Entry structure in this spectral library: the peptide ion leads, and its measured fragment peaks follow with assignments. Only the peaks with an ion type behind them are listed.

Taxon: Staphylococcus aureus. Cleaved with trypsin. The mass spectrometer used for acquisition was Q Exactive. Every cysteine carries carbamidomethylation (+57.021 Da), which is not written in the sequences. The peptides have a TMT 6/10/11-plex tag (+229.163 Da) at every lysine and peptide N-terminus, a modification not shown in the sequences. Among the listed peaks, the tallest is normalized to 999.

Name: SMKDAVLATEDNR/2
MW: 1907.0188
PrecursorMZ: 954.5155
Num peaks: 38
112.087 39 Imm-R-17
175.119 180 y1
230.170 331 intact tag
272.135 172 y2-17
289.161 999 y2
317.202 73 b1
387.162 31 y3-17
404.189 102 y3
448.243 37 b2
533.231 29 y4
545.820 101 b6^2
634.279 46 y5
637.880 73 b8^2
688.406 34 b9^2
705.316 88 y6
730.899 26 y11^2
743.919 25 b10-18^2
752.927 32 b10^2
777.505 29 a3
805.499 74 b3
810.440 94 b11^2
818.398 77 y7
917.466 41 y8
920.526 449 b4
988.504 417 y9
991.563 113 b5
1062.639 57 a6
1090.633 196 b6
1103.533 84 y10
1203.716 253 b7
1274.753 98 b8
1375.799 33 b9
1460.786 34 y11
1504.848 54 b10
1591.827 87 y12
1601.852 25 b11-18
1619.871 318 b11
1733.906 54 b12
Conf.: almost certain, 99%

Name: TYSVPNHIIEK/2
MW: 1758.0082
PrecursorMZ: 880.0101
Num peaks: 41
110.072 144 Imm-H
230.170 571 intact tag
303.223 74 a1
331.217 217 b1
349.162 135 int(PNH)
376.275 391 y1
434.775 32 y5^2
462.245 128 int(PNHI)
466.286 67 a2
476.271 25 b2-18
487.306 24 y2-18
494.281 203 b2
505.318 353 y2
540.324 70 y7^2
553.318 117 a3
563.302 155 b3-18
575.329 72 int(PNHII)
581.313 893 b3
618.402 601 y3
652.386 354 a4
662.371 215 b4-18
680.381 717 b4
704.371 72 int(PNHIIE)
714.906 24 y10^2
731.486 264 y4
863.479 26 a6
868.544 194 y5
891.476 187 b6
982.589 70 y6
1000.540 80 a7
1028.536 364 b7
1061.632 36 y7-18
1062.613 78 y7-17
1079.641 999 y7
1113.626 29 a8
1141.619 137 b8
1178.707 71 y8
1254.702 72 b9
1265.741 86 y9
1383.747 73 b10
1428.803 79 y10
Conf.: almost certain, 99%

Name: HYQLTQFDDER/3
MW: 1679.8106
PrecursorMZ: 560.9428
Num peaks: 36
101.071 310 Imm-Q
110.072 36 Imm-H
112.087 28 Imm-R-17
120.081 121 Imm-F
136.076 456 Imm-Y
158.092 43 y1-17
175.119 259 y1
230.113 61 int(TQ)
230.170 241 intact tag
245.077 21 int(DE)
286.151 33 y2-18
292.129 45 int(YQ)
304.161 776 y2
339.234 105 a1
367.229 749 b1
378.129 22 int(FDD)
402.161 23 y3-17
419.188 189 y3
502.297 109 a2
517.188 27 y4-17
530.292 45 b2
534.215 130 y4
630.355 357 a3
658.350 999 b3
664.257 30 y5-17
681.283 294 y5
743.439 63 a4
771.434 130 b4
791.331 96 y6-18
792.315 175 y6-17
809.342 173 y6
854.471 145 b5-18
872.482 23 b5
892.378 24 y7-18
910.390 258 y7
1023.474 88 y8
Conf.: almost certain, 99%

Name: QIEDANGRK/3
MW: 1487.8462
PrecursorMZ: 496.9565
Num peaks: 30
102.055 61 Imm-E
112.087 35 Imm-R-17
158.092 37 int(AN-28)
186.087 32 int(AN)
227.066 25 int(ED-18)
230.170 732 intact tag
245.077 27 int(ED)
330.234 102 a1
358.229 372 b1
376.276 327 y1
443.319 70 a2
471.313 249 b2
515.351 73 y2-17
589.399 52 y3
600.357 182 b3
686.414 127 y4-17
703.442 40 y4
715.382 769 b4
757.453 39 y5-17
774.479 999 y5
786.419 106 b5
872.477 71 y6-17
889.506 160 y6
900.463 37 b6
957.485 26 b7
1001.522 35 y7-17
1018.548 103 y7
1113.583 45 b8
1114.606 25 y8-17
1131.633 62 y8
Conf.: almost certain, 99%

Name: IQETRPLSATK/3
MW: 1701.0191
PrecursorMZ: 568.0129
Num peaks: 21
112.087 74 Imm-R-17
230.170 999 intact tag
315.259 122 a1
343.254 192 b1
376.275 386 y1
471.312 200 b2
477.323 192 y2
531.334 48 y3-17
548.361 167 y3
572.360 114 a3
600.355 392 b3
635.392 397 y4
701.404 71 b4
748.476 91 y5
829.508 82 a5
840.476 235 b5-17
845.528 457 y6
857.503 226 b5
937.530 72 b6-17
1102.677 555 y8
1359.778 220 y10
Conf.: almost certain, 99%

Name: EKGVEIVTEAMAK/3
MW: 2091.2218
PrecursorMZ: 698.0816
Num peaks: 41
104.053 14 Imm-M
203.103 20 int(TE-28)
230.170 176 intact tag
231.097 37 int(TE)
302.134 38 int(TEA)
331.218 13 a1
359.213 31 b1
376.276 203 y1
447.313 300 y2
578.353 242 y3
648.900 145 b8-18^2
649.390 306 y4
688.475 13 a2
716.472 30 b2
760.421 28 y5-18
773.492 51 b3
778.432 156 y5
844.565 136 a4
861.470 15 y6-18
872.560 130 b4
879.480 304 y6
973.608 178 a5
978.549 107 y7
1001.602 999 b5
1086.693 169 a6
1091.633 34 y8
1114.687 608 b6
1185.761 86 a7
1213.755 374 b7
1220.676 26 y9
1314.802 157 b8
1376.765 11 y11
1415.850 40 a9
1425.835 103 b9-18
1443.845 218 b9
1486.885 11 a10
1496.870 13 b10-18
1514.882 165 b10
1645.922 24 b11
1716.958 15 b12
1734.023 25 y12
Conf.: almost certain, 99%